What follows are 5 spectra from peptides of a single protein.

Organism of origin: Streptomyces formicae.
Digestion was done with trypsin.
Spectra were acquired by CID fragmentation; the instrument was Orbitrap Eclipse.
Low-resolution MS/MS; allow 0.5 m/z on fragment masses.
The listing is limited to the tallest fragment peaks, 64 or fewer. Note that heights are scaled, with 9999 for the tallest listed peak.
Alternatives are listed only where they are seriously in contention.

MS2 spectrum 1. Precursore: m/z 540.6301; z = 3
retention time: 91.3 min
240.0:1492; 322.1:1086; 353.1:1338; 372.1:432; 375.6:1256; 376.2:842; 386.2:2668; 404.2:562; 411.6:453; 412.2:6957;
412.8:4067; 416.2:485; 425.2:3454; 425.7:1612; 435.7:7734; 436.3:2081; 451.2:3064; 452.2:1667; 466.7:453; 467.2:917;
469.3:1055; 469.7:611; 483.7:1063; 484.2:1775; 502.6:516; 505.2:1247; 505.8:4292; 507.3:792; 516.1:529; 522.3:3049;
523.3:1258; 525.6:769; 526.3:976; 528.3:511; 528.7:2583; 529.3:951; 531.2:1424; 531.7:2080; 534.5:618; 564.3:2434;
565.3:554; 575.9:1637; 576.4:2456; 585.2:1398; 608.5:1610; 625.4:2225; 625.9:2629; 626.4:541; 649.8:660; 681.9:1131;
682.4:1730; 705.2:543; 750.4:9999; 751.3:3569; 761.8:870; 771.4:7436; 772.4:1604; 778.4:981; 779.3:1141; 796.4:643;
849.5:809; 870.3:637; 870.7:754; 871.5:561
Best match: (tmtpro)-VFGYVDALEFR - very strong
Fragment assignments: [(750.4, "y6"), (435.7, "b5++"), (771.4, "b4"), (751.3, "y6 13C"), (425.2, "y7++"), (451.2, "y3"), (528.7, "b7++"), (576.4, "b8-H2O++"), (564.3, "y4"), (484.2, "b6-H2O++"), (772.4, "b4 13C"), (375.6, "y6++"), (322.1, "y2"), (849.5, "y7"), (649.8, "b9++"), (404.2, "b1"), (565.3, "y4 13C"), (416.2, "y7-H2O++")]

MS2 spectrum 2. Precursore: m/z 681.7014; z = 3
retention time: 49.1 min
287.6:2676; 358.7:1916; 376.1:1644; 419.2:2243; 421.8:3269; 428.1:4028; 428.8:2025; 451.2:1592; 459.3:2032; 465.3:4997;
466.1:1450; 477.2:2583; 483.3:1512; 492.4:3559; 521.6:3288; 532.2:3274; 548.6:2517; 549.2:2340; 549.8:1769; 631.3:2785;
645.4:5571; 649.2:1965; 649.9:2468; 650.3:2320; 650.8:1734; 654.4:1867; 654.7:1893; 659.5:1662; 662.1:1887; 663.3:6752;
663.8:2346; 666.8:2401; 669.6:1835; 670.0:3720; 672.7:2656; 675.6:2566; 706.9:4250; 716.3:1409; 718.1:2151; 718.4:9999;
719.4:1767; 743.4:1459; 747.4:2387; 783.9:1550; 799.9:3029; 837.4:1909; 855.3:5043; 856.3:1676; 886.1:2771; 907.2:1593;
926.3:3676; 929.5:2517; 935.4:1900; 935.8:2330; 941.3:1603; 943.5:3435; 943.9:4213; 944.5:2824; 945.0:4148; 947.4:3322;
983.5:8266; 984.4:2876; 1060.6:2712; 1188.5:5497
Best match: (tmtpro)-ATPAASGSLGAHSVSGNVR - very strong
Fragment assignments: [(718.4, "y7"), (983.5, "y10"), (663.3, "b12++"), (645.4, "b4"), (1188.5, "b11"), (855.3, "y8"), (706.9, "b13++"), (926.3, "y9"), (492.4, "y10++"), (947.4, "b8"), (532.2, "y5"), (799.9, "b15++"), (984.4, "y10 13C"), (631.3, "y6"), (1060.6, "b9"), (477.2, "b2"), (675.6, "prec-H2O+++"), (548.6, "y11++"), (929.5, "b8-H2O"), (747.4, "b14-H2O++"), (459.3, "b2-H2O"), (837.4, "y8-H2O"), (935.4, "b18++"), (654.4, "b12-H2O++"), (719.4, "y7 13C"), (856.3, "y8 13C"), (376.1, "b1"), (783.9, "y17++"), (716.3, "b5")]

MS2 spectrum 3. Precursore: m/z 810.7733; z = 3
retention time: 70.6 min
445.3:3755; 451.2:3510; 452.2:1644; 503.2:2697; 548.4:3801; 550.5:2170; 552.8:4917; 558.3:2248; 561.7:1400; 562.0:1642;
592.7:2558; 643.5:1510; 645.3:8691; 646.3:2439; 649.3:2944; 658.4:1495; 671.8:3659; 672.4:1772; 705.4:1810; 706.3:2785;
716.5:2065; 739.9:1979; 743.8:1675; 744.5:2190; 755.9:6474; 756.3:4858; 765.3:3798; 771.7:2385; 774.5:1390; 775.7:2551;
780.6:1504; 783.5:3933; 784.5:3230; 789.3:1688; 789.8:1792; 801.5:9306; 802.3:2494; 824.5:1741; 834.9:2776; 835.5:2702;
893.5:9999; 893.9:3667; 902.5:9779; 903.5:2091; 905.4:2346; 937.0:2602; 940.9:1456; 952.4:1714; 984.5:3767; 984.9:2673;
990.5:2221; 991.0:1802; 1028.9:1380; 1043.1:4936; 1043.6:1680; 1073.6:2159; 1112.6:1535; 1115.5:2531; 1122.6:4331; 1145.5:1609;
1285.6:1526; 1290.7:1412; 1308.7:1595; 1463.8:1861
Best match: (tmtpro)-VVQSM(ox)GTVYGSVTGVSIVNGR - very strong
Fragment assignments: [(893.5, "b15++"), (902.5, "y9"), (801.5, "y8"), (645.3, "y6"), (755.9, "b12-H2O++"), (1043.1, "b18++"), (1122.6, "b8"), (783.5, "y16++"), (765.3, "b12++"), (445.3, "y4"), (671.8, "b10++"), (834.9, "b14-H2O++"), (937.0, "b16++"), (646.3, "y6 13C"), (558.3, "y5"), (744.5, "y7"), (903.5, "y9 13C"), (1308.7, "y13"), (1285.6, "b9")]

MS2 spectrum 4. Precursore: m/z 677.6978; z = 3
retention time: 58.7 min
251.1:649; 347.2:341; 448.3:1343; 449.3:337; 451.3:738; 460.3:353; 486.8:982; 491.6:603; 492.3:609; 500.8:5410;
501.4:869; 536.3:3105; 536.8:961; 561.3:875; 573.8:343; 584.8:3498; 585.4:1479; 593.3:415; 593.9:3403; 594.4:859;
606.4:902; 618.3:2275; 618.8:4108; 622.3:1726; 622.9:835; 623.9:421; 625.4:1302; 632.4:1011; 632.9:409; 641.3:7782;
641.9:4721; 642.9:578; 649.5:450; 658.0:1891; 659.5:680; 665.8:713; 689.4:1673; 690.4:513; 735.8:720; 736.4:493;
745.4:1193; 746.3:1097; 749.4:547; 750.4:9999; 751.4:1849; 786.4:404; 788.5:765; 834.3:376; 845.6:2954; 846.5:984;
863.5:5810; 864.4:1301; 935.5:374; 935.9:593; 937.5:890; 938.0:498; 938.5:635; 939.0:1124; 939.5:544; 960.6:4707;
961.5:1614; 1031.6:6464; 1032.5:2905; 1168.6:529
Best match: (tmtpro)-SVSGDLHADGVQTLTAR - very strong
Fragment assignments: [(750.4, "b5"), (641.3, "y12++"), (1031.6, "y10"), (863.5, "b6"), (500.8, "b7++"), (960.6, "y9"), (584.8, "y11++"), (593.9, "b9++"), (536.3, "b8++"), (845.6, "y8 or b6-H2O"), (1032.5, "y10 13C"), (751.4, "b5 13C"), (622.3, "b10++"), (689.4, "y6"), (961.5, "y9 13C"), (864.4, "b6 13C"), (632.4, "y12-H2O++"), (561.3, "y5"), (788.5, "y7"), (735.8, "b12++"), (690.4, "y6 13C"), (786.4, "b13++"), (460.3, "y4"), (347.2, "y3")]

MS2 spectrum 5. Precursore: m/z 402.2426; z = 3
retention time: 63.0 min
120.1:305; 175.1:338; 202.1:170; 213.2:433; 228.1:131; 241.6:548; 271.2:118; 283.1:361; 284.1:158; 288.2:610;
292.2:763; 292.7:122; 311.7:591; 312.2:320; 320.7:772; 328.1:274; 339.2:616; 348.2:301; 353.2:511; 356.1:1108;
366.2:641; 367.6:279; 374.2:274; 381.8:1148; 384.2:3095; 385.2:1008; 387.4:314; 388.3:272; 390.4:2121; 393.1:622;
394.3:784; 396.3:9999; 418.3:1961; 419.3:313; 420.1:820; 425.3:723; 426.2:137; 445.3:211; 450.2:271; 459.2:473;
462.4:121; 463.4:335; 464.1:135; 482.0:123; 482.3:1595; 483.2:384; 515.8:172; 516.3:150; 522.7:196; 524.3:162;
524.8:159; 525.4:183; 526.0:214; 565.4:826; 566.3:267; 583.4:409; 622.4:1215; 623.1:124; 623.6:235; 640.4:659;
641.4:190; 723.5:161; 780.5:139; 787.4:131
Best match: (tmtpro)-LFGTGHLR - very strong
Fragment assignments: [(396.3, "prec-H2O+++"), (390.4, "a1"), (418.3, "b1"), (482.3, "y4"), (622.4, "b3"), (381.8, "b5-H2O++"), (565.4, "b2"), (394.3, "y7++"), (320.7, "y6++"), (292.2, "y5++"), (425.3, "y3"), (640.4, "y6"), (288.2, "y2"), (241.6, "y4++"), (353.2, "b4-H2O++"), (213.2, "y3++"), (583.4, "y5"), (483.2, "y4 13C"), (175.1, "y1"), (419.3, "b1 13C"), (120.1, "imm(F)"), (641.4, "y6 13C"), (780.5, "b5"), (426.2, "y3 13C"), (787.4, "y7")]

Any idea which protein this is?
DUF4097 domain-containing protein (KY5_2565, A0A291Q7X3).

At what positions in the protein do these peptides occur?
VVQSMGTVYGSVTGVSIVNGR (86-106), VFGYVDALEFR (144-154), SVSGDLHADGVQTLTAR (155-171), ATPAASGSLGAHSVSGNVR (218-236), LFGTGHLR (237-244).

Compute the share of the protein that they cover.
Coverage 30% (76/257 residues).